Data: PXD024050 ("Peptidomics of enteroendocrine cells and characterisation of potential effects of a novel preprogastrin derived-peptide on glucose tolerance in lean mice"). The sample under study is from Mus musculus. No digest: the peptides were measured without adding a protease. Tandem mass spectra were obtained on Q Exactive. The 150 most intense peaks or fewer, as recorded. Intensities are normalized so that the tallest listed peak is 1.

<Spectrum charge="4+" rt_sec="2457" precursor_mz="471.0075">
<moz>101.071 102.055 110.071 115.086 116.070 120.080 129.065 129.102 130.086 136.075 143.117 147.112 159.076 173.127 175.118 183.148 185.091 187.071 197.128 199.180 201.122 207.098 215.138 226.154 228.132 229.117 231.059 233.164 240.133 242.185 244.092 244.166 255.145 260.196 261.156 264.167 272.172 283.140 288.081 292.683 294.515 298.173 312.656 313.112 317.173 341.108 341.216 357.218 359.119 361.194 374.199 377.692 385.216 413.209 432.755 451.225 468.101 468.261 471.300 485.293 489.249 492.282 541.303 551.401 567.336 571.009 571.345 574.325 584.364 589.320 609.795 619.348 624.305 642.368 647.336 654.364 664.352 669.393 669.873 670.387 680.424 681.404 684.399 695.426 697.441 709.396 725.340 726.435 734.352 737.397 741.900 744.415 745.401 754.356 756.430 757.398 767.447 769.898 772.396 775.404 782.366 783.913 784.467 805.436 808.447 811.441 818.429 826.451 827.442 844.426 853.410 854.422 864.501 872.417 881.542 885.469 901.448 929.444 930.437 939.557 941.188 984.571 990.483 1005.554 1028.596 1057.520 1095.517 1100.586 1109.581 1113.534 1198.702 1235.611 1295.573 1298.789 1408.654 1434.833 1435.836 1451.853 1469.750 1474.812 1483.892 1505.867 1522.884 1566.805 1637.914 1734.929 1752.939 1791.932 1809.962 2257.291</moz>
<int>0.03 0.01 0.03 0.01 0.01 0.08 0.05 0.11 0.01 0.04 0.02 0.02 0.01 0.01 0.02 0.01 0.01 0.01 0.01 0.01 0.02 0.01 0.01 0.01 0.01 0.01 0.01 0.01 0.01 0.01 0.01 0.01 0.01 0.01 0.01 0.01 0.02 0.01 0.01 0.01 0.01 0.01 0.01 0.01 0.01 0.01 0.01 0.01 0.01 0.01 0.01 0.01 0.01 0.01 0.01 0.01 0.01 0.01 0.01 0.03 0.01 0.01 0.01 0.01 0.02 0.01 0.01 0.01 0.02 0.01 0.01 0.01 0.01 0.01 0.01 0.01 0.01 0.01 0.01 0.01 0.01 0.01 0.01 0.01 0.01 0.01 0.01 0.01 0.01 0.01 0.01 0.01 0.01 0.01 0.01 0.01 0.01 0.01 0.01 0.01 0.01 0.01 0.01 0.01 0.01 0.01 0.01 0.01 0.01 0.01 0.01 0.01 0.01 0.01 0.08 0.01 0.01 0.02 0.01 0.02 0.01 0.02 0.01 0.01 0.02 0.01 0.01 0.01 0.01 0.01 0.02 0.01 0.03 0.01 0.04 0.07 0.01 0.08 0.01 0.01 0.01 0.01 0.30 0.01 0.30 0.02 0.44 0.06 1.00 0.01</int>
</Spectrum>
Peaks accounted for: 175.118 (y1) | 272.172 (y2) | 485.293 (y4) | 584.364 (y5) | 292.683 (y5++) | 697.441 (y6) | 784.467 (y7) | 294.515 (y8+++) | 1028.596 (y9) | 1198.702 (y11) | 1451.853 (y13) | 726.435 (y13++) | 1522.884 (y14) | 1637.914 (y15) | 1752.939 (y16) | 1809.962 (y17) | 129.065 (b2) | 244.092 (b3) | 359.119 (b4) | 853.410 (b9) | 255.145 (y2-NH3) | 468.261 (y4-NH3) | 567.336 (y5-NH3) | 680.424 (y6-NH3) | 767.447 (y7-NH3) | 864.501 (y8-NH3) | 432.755 (y8-NH3++) | 669.393 (y12-NH3++) | 1434.833 (y13-NH3) | 1505.867 (y14-NH3) | 1734.929 (y16-H2O) | 341.108 (b4-H2O) | 101.071 (a2) | 159.076 (internal DA-CO) | 173.127 (internal SI-CO) | 185.091 (internal PS) | 187.071 (internal DA) | 201.122 (internal SI) | 231.059 (internal DD) | 288.081 (internal GDD) | 298.173 (internal PSI) | 120.080 (Imm-F) | 1435.836 (y13-NH3 13C)
Candidate sequences:
#1 AGDDAPRAVFPSIVGRPR [0.99]
Mods: none | Formula: C82H133N27O24 | Calculated monoisotopic mass: 1880.0017 Da | Mass error: -0.4 ppm | Intensity explained: 73% | Backbone bonds with an ion: 14 of 17 | Stretches of unproven order: P6-R7, A8-V9, G15-R16